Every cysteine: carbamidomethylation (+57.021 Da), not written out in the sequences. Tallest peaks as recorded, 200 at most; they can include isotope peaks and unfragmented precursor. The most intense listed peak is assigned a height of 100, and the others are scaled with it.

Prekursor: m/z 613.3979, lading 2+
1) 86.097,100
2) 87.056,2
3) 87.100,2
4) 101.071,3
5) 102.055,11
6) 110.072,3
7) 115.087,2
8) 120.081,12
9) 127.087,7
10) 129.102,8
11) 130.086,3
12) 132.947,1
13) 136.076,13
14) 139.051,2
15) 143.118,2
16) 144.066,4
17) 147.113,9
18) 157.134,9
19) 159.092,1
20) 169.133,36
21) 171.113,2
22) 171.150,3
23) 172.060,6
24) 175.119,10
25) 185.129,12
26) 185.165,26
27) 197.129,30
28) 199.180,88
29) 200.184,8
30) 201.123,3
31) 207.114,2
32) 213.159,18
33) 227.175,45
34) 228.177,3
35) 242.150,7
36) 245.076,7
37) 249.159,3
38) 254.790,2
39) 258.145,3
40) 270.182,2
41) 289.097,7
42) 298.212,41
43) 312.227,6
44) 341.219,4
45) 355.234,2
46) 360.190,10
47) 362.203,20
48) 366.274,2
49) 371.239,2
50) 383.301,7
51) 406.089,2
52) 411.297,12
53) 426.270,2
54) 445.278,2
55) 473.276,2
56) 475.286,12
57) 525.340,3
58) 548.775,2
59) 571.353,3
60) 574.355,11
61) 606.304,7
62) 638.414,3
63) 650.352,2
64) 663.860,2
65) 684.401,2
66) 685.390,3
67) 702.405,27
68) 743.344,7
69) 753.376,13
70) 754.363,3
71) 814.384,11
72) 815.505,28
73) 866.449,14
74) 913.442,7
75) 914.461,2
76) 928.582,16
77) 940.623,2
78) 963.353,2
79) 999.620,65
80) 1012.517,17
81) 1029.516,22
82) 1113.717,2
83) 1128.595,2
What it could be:
1) LIALLQVLSQK: 0.99
Elemental formula: C57H104N14O15 | Calculated mass: 1224.7806 Da | Protein match: Calponin-homology (CH) domain-containing protein (NEMVEDRAFT_v1g239614, A7RNL3) | Protein's organism: Nematostella vectensis | Measured neutral mass: 1224.781 Da | Stretches of unproven order: L5-Q6, S9-Q10
Annotation:
86.10,L/I immonium
87.10,L/I immonium iso1
101.07,Q immonium
129.10,y1-H2O
130.09,y1-NH3
147.11,y1
157.13,int IA-CO
185.13,int IA
185.17,int VL-CO
199.18,a2
200.18,a2 iso1
201.12,int LS
213.16,int VL
227.18,b2
228.18,b2 iso1
242.15,int LQ
258.15,y2-NH3
298.21,b3
341.22,int LQV
355.23,int LLQ
362.20,y3
383.30,a4
411.30,b4
426.27,int ALLQ
475.29,y4
574.36,y5
684.40,y6-H2O
685.39,y6-NH3
815.51,y7
928.58,y8
999.62,y9

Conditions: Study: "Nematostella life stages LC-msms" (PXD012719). The origin of the sample is Nematostella vectensis. Enzyme used for proteolysis: trypsin. The data come from Q Exactive. Note that fragments of known charge are reported as if singly charged.